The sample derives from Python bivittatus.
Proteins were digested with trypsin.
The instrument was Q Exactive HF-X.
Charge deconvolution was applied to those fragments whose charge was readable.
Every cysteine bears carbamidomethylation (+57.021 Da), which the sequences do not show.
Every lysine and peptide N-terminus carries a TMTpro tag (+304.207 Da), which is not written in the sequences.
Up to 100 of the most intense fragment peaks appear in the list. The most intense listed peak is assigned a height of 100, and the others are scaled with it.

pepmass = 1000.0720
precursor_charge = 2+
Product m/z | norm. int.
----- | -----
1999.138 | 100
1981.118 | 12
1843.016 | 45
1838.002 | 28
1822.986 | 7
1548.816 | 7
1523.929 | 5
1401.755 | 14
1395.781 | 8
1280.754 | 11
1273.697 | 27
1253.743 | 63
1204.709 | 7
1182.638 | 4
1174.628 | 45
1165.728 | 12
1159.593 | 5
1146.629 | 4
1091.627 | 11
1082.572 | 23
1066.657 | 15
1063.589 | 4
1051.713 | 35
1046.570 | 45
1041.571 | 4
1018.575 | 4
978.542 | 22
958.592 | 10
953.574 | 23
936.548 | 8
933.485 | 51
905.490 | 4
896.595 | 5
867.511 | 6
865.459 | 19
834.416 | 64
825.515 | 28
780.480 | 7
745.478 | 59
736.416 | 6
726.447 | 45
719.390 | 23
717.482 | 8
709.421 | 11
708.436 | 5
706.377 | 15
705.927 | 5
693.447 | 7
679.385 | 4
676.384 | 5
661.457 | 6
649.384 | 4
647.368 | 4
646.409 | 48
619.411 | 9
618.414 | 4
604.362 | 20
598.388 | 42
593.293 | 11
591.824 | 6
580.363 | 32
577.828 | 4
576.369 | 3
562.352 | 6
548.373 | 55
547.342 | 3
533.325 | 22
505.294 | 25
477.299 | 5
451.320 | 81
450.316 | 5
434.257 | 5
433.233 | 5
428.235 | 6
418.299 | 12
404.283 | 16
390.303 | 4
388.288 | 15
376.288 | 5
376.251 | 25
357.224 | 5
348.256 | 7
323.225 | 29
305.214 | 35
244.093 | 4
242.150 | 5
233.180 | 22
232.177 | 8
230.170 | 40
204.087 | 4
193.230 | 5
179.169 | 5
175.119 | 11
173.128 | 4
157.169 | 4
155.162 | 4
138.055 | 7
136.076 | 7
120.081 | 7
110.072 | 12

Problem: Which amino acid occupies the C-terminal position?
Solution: K, that is, lysine.

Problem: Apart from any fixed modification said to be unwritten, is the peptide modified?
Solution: No modification to report.

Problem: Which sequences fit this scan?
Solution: AEVDDVIQVQFK
Chance of being right: 0.99
Competing matches: none close

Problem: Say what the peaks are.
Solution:
ion	m/z
immonium F	120.081
tag ion	305.214
a1	348.256
b1	376.251
y1	451.320
a2	477.299
b2	505.294
a3	576.369
y2	598.388
b3	604.362
y3-18	708.436
y3-17	709.421
b4	719.390
y3	726.447
y4	825.515
b5	834.416
a6	905.490
b6	933.485
y5-17	936.548
y5	953.574
a7	1018.575
b7	1046.570
y6	1066.657
a8	1146.629
y7	1165.728
b8	1174.628
b9	1273.697
y8	1280.754
y9	1395.781
b10	1401.755
b11	1548.816
precursor	1999.138